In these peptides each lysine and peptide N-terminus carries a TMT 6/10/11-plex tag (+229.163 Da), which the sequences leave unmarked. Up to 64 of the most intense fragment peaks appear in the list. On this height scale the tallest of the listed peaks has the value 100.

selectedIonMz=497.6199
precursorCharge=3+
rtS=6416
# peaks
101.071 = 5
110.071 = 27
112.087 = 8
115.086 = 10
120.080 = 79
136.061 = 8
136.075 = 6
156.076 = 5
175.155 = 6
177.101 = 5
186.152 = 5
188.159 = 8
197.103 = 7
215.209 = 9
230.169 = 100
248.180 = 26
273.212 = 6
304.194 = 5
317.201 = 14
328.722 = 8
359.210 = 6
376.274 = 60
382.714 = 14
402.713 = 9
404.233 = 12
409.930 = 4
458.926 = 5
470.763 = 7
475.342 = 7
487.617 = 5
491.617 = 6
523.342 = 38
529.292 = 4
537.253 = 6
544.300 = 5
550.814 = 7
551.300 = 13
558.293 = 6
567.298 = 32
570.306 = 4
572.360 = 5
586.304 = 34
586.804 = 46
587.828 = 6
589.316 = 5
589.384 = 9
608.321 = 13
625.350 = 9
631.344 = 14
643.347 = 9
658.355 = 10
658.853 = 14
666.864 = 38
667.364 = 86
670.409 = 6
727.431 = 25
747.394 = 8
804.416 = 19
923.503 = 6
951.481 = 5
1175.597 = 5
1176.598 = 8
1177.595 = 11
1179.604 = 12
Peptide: SSFGRGFFK
ID confidence: 98%
Mods: only the fixed ones
Formula: C65[13C]8H109N15[15N]2O16
Share of listed intensity explained: 44%
Cleavages seen: 8 of 8
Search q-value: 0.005
Organism: Homo sapiens
Measured neutral mass: 1489.838 Da
Residues the ladder does not order: none
Peak labels: 112.087 = immonium R-NH3; 120.080 = immonium F; 230.169 = whole tag; 317.201 = b(1); 376.274 = y(1); 382.714 = b(5)(2+); 402.713 = b(6)-NH3(2+); 404.233 = b(2); 491.617 = precursor-H2O(3+); 523.342 = y(2); 551.300 = b(3); 558.293 = b(8)(2+); 587.828 = y(8)(2+); 608.321 = b(4); 670.409 = y(3); 727.431 = y(4); 747.394 = b(5)-NH3; 804.416 = b(6)-NH3; 951.481 = b(7)-NH3

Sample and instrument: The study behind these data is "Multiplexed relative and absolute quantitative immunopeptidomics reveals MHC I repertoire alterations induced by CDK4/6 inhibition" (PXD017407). The sample was sourced from Homo sapiens. Conditions of this sample: strain: IPC-298; material: cultured cells; extract: MHC class I immunoprecipitated peptides. The digest was prepared with trypsin. The peptide ions were fragmented by HCD; the mass spectrometer was Q Exactive HF.